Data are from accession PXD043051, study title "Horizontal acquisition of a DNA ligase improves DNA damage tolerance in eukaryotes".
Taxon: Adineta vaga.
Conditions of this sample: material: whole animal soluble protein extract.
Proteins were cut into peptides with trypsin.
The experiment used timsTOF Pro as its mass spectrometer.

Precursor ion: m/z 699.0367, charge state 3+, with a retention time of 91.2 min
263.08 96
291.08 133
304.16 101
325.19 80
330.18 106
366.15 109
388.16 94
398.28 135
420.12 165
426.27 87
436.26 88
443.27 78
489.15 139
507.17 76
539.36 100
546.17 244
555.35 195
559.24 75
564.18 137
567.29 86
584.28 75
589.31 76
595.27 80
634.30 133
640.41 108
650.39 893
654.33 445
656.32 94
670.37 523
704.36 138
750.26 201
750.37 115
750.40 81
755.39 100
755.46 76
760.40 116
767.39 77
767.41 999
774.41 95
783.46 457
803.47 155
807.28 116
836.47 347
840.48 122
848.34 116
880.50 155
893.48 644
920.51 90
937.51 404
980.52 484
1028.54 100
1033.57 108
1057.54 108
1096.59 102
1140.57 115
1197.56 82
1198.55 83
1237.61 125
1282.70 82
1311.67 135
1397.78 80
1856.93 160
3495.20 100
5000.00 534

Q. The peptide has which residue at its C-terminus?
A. That is lysine (K).

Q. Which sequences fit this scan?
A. DKVVLDLGC[Carbamidomethyl]GTGILSMFAAK
Certainty: high, 99%

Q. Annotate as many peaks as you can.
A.
y4: 436.26
y5: 567.29
y6: 654.33
y7: 767.41
y8: 880.50
y9: 937.51
b5: 555.35
b6: 670.37
b7: 783.46
b8: 840.48
b10: 1057.54
y12-H2O: 1237.61
y14-H2O^2: 704.36
b3-H2O: 325.19
b11-H2O: 1140.57
b13-NH3: 1311.67
a7: 755.46